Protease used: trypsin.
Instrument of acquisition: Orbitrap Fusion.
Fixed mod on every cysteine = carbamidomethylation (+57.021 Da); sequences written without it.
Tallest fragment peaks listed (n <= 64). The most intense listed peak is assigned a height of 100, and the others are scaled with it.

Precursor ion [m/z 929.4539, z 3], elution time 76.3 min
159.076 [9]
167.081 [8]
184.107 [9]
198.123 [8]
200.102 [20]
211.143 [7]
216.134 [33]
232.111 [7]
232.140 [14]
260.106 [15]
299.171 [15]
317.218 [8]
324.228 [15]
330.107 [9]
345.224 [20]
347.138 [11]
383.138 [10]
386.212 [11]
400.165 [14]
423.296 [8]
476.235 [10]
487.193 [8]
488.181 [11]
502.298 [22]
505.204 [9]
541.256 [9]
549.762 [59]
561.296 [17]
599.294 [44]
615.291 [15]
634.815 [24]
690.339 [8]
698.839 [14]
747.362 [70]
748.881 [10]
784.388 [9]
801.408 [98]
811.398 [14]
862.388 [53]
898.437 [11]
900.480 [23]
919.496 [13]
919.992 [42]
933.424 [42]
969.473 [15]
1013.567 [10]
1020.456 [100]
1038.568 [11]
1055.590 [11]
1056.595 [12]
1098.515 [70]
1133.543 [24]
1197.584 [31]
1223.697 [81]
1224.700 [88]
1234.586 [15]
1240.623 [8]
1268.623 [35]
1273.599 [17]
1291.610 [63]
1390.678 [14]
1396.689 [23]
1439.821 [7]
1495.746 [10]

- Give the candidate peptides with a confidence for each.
  AASRPVNDSAEVAQVGTISAN(+0.98)GESEIGR
ID confidence: 99%

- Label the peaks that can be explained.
  int(AS) = 159.076; int(AQ) = 200.102; y2+ = 232.140; int(VAQ) = 299.171; y3+ = 345.224; b4+ = 386.212; b10-H2O++ = 476.235; b11++ = 549.762; y5+ = 561.296; b12++ = 599.294; b13++ = 634.815; y6+ = 690.339; b14++ = 698.839; y7+ = 747.362; b8+ = 811.398; y8+ = 862.388; b9+ = 898.437; y9+ = 933.424; b10+ = 969.473; y10+ = 1020.456; b11+ = 1098.515; y11+ = 1133.543; b12+ = 1197.584; y12+ = 1234.586; a13+ = 1240.623; b13+ = 1268.623; y13-H2O+ = 1273.599; y13+ = 1291.610; y14+ = 1390.678; b14+ = 1396.689; b15+ = 1495.746

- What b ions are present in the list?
  b4, b8, b9, b10, b11, b12, b13, b14 and b15.

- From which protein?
  Chaperonin GroEL (groEL, Q5LV15, Ruegeria pomeroyi), residues 133 to 160.

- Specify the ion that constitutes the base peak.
  m/z 1020.456 is due to y10+, that is, the last 10 residues (SANGESEIGR), charge 1+.

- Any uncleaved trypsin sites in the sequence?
  It has none.